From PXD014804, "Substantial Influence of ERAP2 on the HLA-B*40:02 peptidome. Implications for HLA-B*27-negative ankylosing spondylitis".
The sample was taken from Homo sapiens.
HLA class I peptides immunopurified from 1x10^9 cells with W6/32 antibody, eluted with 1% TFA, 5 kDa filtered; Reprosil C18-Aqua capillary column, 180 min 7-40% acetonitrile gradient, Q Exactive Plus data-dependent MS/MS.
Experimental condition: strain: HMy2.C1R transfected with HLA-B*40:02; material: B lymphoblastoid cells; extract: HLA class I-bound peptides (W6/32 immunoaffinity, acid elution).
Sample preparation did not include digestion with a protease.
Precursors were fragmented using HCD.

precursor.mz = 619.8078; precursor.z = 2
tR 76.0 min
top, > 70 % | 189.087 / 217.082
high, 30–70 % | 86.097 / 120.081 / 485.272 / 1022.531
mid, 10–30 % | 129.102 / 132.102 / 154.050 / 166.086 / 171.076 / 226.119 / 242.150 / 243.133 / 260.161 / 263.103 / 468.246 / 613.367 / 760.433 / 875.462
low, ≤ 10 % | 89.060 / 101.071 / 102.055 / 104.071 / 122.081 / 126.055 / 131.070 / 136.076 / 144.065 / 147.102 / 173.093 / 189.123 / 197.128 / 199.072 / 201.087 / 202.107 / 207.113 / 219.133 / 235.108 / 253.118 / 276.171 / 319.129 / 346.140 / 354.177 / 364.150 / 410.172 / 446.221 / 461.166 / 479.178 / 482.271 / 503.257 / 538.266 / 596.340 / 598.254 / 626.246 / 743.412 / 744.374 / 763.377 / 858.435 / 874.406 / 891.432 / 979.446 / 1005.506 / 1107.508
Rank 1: SEFDFKPQQL (99%)
Formula: C57H83N13O18
Precursor mass error: +2.5 ppm
Share of listed intensity explained: 80%
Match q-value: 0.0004
From protein: Ubiquitin conjugation factor E4 A (UBE4A, Q14139)
Taxon: Homo sapiens
Precursor neutral mass: 1237.601 Da
Residues the ladder does not order: S1-E2, P7-Q8
Peak assignments:
* 86.097 = imm L/I
* 101.071 = imm Q
* 102.055 = imm E
* 120.081 = imm F
* 132.102 = y1
* 189.087 = a2
* 199.072 = b2-H2O
* 217.082 = b2
* 226.119 = int. PQ
* 235.108 = int. FD-CO
* 242.150 = y2-H2O
* 243.133 = y2-NH3
* 260.161 = y2
* 263.103 = int. FD
* 276.171 = int. FK
* 346.140 = b3-H2O
* 354.177 = int. PQQ
* 364.150 = b3
* 410.172 = int. FDF
* 461.166 = b4-H2O
* 468.246 = y4-NH3
* 479.178 = b4
* 482.271 = int. KPQQ
* 485.272 = y4
* 503.257 = y8-NH3²⁺
* 538.266 = int. FDFK
* 596.340 = y5-NH3
* 598.254 = a5
* 613.367 = y5
* 626.246 = b5
* 743.412 = y6-NH3
* 760.433 = y6
* 858.435 = y7-NH3
* 875.462 = y7
* 979.446 = b8
* 1005.506 = y8-NH3
* 1022.531 = y8
* 1107.508 = b9